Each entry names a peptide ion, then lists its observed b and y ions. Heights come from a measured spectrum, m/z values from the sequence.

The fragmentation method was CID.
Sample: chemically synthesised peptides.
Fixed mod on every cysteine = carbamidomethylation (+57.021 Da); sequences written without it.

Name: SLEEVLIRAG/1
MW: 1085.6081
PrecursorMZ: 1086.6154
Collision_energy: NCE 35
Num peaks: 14
303.178 1 y3
330.166 1 b3
416.262 4 y4
459.209 8 b4
529.346 5 y5
558.277 13 b5
628.414 64 y6
671.361 21 b6
757.457 100 y7
784.445 9 b7
886.499 14 y8
940.546 94 b8
999.583 4 y9
1011.583 37 b9

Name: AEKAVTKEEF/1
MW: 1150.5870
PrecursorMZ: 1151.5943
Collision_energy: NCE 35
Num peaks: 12
329.182 1 b3
400.219 7 b4
499.287 15 b5
552.266 10 y4
600.335 19 b6
653.314 32 y5
728.430 36 b7
752.383 13 y6
823.420 11 y7
857.473 46 b8
951.515 27 y8
986.515 100 b9

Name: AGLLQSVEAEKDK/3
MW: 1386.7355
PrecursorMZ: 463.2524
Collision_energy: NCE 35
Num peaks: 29
147.113 1 y1
195.621 1 y3^2+
242.150 19 b3
260.142 1 y4^2+
262.140 1 y2
295.661 2 y5^2+
355.234 9 b4
360.182 2 y6^2+
390.235 2 y3
409.716 2 y7^2+
453.232 25 y8^2+
483.293 3 b5
517.262 87 y9^2+
519.277 1 y4
563.809 1 b11^2+
570.325 2 b6
573.804 100 y10^2+
590.314 3 y5
621.322 5 b12^2+
630.346 89 y11^2+
658.856 84 y12^2+
669.393 1 b7
719.357 3 y6
798.436 1 b8
818.425 1 y7
869.473 1 b9
905.457 2 y8
998.515 1 b10
1033.516 1 y9

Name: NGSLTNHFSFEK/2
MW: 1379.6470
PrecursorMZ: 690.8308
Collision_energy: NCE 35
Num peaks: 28
259.104 11 b3
276.155 10 y2
372.188 5 b4
397.695 3 y6^2+
423.224 19 y3
436.206 3 b8^2+
454.717 4 y7^2+
473.235 11 b5
505.241 10 y8^2+
510.256 49 y4
553.257 7 b10^2+
561.783 32 y9^2+
587.278 12 b6
605.299 72 y10^2+
617.778 16 b11^2+
633.809 57 y11^2+
657.324 54 y5
724.337 22 b7
794.383 42 y6
871.406 34 b8
908.426 59 y7
958.438 23 b9
1009.474 100 y8
1105.506 28 b10
1122.558 41 y9
1209.590 7 y10
1234.549 40 b11
1266.611 1 y11

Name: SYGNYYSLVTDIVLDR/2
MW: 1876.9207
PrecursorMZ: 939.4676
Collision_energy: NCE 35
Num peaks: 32
290.146 4 y2
308.124 1 b3
403.230 17 y3
422.167 3 b4
502.298 24 y4
522.308 5 y9^2+
565.824 1 y10^2+
585.230 20 b5
615.382 17 y5
728.888 1 y12^2+
730.409 39 y6
748.294 10 b6
785.909 1 y13^2+
814.420 7 y14^2+
831.457 100 y7
835.326 5 b7
895.952 4 y15^2+
930.525 96 y8
948.410 1 b8
1043.609 36 y9
1047.478 15 b9
1130.642 94 y10
1148.526 7 b10
1263.553 10 b11
1293.705 95 y11
1376.637 10 b12
1456.768 21 y12
1475.705 14 b13
1570.811 4 y13
1588.789 5 b14
1627.833 7 y14
1703.816 5 b15

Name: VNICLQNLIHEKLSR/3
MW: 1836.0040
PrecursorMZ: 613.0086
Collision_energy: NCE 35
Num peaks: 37
175.119 1 y1
188.121 1 y3^2+
214.119 20 b2
252.169 1 y4^2+
262.151 1 y2
316.690 1 y5^2+
327.203 13 b3
375.235 3 y3
385.219 14 y6^2+
441.761 7 y7^2+
487.233 4 b4
503.330 5 y4
600.317 4 b5
603.327 3 b10^2+
619.354 5 y10^2+
632.373 6 y5
667.848 2 b11^2+
675.896 49 y11^2+
728.376 2 b6
731.895 1 b12^2+
755.912 100 y12^2+
769.432 8 y6
788.437 1 b13^2+
812.454 96 y13^2+
831.953 1 b14^2+
842.419 1 b7
869.475 32 y14^2+
882.516 3 y7
955.503 1 b8
995.600 1 y8
1068.587 1 b9
1109.643 1 y9
1205.646 1 b10
1237.701 1 y10
1334.688 1 b11
1350.785 1 y11
1575.868 1 b13

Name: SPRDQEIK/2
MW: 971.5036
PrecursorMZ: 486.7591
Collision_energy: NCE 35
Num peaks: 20
147.113 7 y1
185.092 3 b2
259.153 1 y4^2+
260.197 44 y2
292.643 1 b5^2+
316.666 1 y5^2+
341.193 3 b3
357.164 9 b6^2+
389.239 2 y3
394.717 9 y6^2+
413.706 4 b7^2+
443.243 7 y7^2+
456.220 42 b4
517.298 19 y4
584.279 6 b5
632.325 3 y5
713.321 100 b6
788.426 5 y6
826.405 40 b7
885.479 1 y7

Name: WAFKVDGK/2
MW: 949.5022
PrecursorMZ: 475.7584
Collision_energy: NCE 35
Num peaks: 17
147.113 1 y1
204.134 58 y2
258.124 16 b2
319.161 3 y3
347.200 3 y6^2+
374.195 1 b6^2+
382.719 3 y7^2+
402.706 1 b7^2+
405.192 4 b3
418.230 9 y4
533.287 2 b4
546.325 9 y5
632.355 3 b5
693.393 48 y6
747.382 100 b6
764.430 13 y7
804.404 3 b7

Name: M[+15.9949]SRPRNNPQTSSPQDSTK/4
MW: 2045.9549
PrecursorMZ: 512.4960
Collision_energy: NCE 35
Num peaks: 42
196.092 1 b3^2+
215.448 1 b5^3+
235.075 1 b2
248.160 1 y2
253.462 1 b6^3+
289.643 1 y5^2+
322.668 1 b5^2+
323.828 1 b8^3+
335.193 2 y3
338.169 91 y6^2+
366.514 24 b9^3+
379.690 2 b6^2+
381.685 25 y7^2+
391.176 4 b3
400.196 42 b10^3+
425.201 9 y8^2+
429.207 12 b11^3+
450.219 9 y4
458.218 24 b12^3+
475.725 8 y9^2+
485.238 12 b8^2+
490.569 5 b13^3+
520.585 1 y14^3+
533.255 3 b14^3+
549.267 20 b9^2+
552.936 1 y15^3+
578.278 6 y5
588.281 4 y11^2+
599.791 19 b10^2+
634.290 20 b17^3+
643.307 29 b11^2+
644.330 11 b5
645.302 2 y12^2+
675.331 89 y6
686.823 100 b12^2+
702.323 1 y13^2+
762.363 32 y7
849.395 11 y8
856.892 1 b15^2+
950.443 6 y9
950.467 6 y17^2+
950.932 6 b17^2+

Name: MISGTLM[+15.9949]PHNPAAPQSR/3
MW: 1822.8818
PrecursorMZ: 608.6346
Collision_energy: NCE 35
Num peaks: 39
175.119 1 y1
195.608 1 y3^2+
244.135 1 y4^2+
245.132 7 b2
262.151 1 y2
279.653 1 y5^2+
315.172 1 y6^2+
332.164 1 b3
363.698 1 y7^2+
389.185 1 b4
390.210 1 y3
420.720 1 y8^2+
487.262 2 y4
489.249 2 y9^2+
490.233 1 b5
492.736 1 b9^2+
537.776 10 y10^2+
549.757 1 b10^2+
558.299 1 y5
598.284 1 b11^2+
629.337 1 y6
633.802 1 b12^2+
667.835 6 y12^2+
669.321 2 b13^2+
718.359 3 y13^2+
726.389 3 y7
746.870 7 y14^2+
750.352 2 b7
781.876 13 b15^2+
790.386 100 y15^2+
825.392 1 b16^2+
840.432 1 y8
846.928 5 y16^2+
847.405 5 b8
977.491 1 y9
984.464 1 b9
1074.544 1 y10
1098.507 1 b10
1221.579 1 y11